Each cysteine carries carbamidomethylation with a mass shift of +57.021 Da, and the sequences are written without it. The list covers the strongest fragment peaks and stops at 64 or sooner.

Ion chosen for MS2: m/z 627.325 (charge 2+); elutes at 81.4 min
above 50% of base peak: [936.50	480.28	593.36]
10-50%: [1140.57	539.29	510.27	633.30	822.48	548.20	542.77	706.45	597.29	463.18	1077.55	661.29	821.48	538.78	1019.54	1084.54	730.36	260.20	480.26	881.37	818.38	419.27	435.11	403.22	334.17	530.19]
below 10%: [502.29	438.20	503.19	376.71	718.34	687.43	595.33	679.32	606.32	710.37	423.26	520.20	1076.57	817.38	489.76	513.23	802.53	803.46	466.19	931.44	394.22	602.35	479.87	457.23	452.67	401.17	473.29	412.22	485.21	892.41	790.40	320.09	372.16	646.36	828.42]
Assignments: y8 = 936.50, y4 = 480.28, y5 = 593.36, y10 = 1140.57, b5 = 548.20, y6 = 706.45, b6-64 = 597.29, b6 = 661.29, y7 = 821.48, y9-64 = 1019.54, y2 = 260.20, LGY internal = 334.17, b5-18 = 530.19, prec-64^2 = 595.33, b7-64 = 710.37, y3 = 423.26, y10-64 = 1076.57, y7-18 = 803.46, GM[Oxidation]D internal = 320.09
Possible sequences:
1. LGM[Oxidation]DDILGYLK	0.99
Monoisotopic mass: 1252.6373 Da
Matched intensity: 51%
Backbone bonds with an ion: 8 of 10
Source protein: Dolichol-phosphate mannosyltransferase (dpm1, O14466)
Taxon: Schizosaccharomyces pombe

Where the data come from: Species: Schizosaccharomyces pombe 927. Sample details: material: mitochondria; extract: anti-cMyc immunoprecipitate. Protease: trypsin. The measurements were made on timsTOF Pro.